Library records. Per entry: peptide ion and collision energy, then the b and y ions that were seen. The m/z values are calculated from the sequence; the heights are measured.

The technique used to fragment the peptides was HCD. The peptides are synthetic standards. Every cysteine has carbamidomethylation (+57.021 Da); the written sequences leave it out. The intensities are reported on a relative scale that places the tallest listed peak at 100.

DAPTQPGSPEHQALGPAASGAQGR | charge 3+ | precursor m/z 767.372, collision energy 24
175.119 1 y1
187.071 2 b2
232.140 1 y2
284.124 2 b3
360.199 1 y3
385.172 3 b4
407.712 10 y9²⁺
431.236 1 y4
436.223 4 y10²⁺
488.258 3 y5
492.765 1 y11²⁺
513.230 10 b5
575.290 5 y6
592.313 1 y13²⁺
610.283 1 b6
646.327 4 y7
658.797 1 b13²⁺
660.842 1 y14²⁺
667.305 1 b7
715.339 3 b14²⁺
717.364 2 y8
725.363 1 y15²⁺
743.850 2 b15²⁺
754.337 1 b8
773.890 8 y16²⁺
792.376 1 b16²⁺
814.417 10 y9
817.406 2 y17²⁺
827.895 1 b17²⁺
845.916 3 y18²⁺
863.413 1 b18²⁺
871.438 14 y10
894.443 100 y19²⁺
906.929 1 b19²⁺
935.440 1 b20²⁺
958.472 2 y20²⁺
984.522 4 y11
1008.996 4 y21²⁺
1055.559 2 y12
1057.522 4 y22²⁺
1093.041 1 y23²⁺
1117.491 1 b11
1183.618 1 y13
1316.587 1 b13
1320.677 1 y14
1429.671 1 b14
1486.692 1 b15

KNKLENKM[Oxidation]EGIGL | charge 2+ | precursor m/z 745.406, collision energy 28
189.123 6 y2
243.145 12 b2
302.207 4 y3
359.229 3 y4
371.240 11 b3
484.324 9 b4
488.271 3 y5
566.295 12 b9²⁺
594.806 17 b10²⁺
613.367 10 b5
624.337 7 y11²⁺
635.307 4 y6
651.348 100 b11²⁺
679.858 27 b12²⁺
681.358 19 y12²⁺
727.410 8 b6
763.402 5 y7
855.505 7 b7
877.445 10 y8
1002.540 3 b8
1006.487 9 y9
1119.571 10 y10
1131.583 4 b9
1188.604 3 b10
1247.666 5 y11

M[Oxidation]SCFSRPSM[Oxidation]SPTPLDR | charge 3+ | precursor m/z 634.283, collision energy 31
175.119 25 y1
235.075 31 b2
250.645 8 y4²⁺
349.695 11 y6²⁺
393.211 2 y7²⁺
395.105 19 b3
485.199 2 b8²⁺
500.283 46 y4
558.771 9 y10²⁺
601.330 10 y5
636.822 15 y11²⁺
680.338 72 y12²⁺
698.383 55 y6
753.872 100 y13²⁺
785.415 19 y7
833.887 91 y14²⁺
877.403 63 y15²⁺
969.392 3 b8
1019.483 2 y9
1116.535 7 y10

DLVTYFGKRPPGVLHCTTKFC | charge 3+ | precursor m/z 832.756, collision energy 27
179.048 46 y1
229.118 100 b2
326.117 44 y2
328.187 31 b3
429.234 23 b4
454.212 12 y3
477.202 8 y7²⁺
533.744 3 y8²⁺
540.795 5 b9²⁺
555.260 6 y4
592.298 3 b5
656.307 7 y5
708.842 14 y12²⁺
786.892 9 y13²⁺
816.338 13 y6
840.965 10 b15²⁺
850.940 5 y14²⁺
879.451 29 y15²⁺
920.980 4 b16²⁺
952.985 36 y16²⁺
1022.028 5 b18²⁺
1034.516 24 y17²⁺
1080.584 6 b9
1085.040 33 y18²⁺
1134.574 10 y19²⁺

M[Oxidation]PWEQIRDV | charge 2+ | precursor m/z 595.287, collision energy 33
118.086 3 y1
233.113 3 y2
245.095 7 b2
389.214 19 y3
431.175 8 b3
473.243 3 y7²⁺
479.234 2 b7²⁺
502.298 15 y4
521.769 33 y8²⁺
536.748 7 b8²⁺
560.217 3 b4
630.357 44 y5
759.400 100 y6
945.479 67 y7
1042.532 31 y8

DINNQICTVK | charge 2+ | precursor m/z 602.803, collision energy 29
147.113 82 y1
229.118 54 b2
246.181 16 y2
343.161 20 b3
347.229 33 y3
431.726 7 y7²⁺
457.204 11 b4
488.748 21 y8²⁺
507.260 86 y4
585.263 26 b5
620.344 77 y5
698.347 8 b6
748.402 37 y6
862.445 56 y7
976.488 100 y8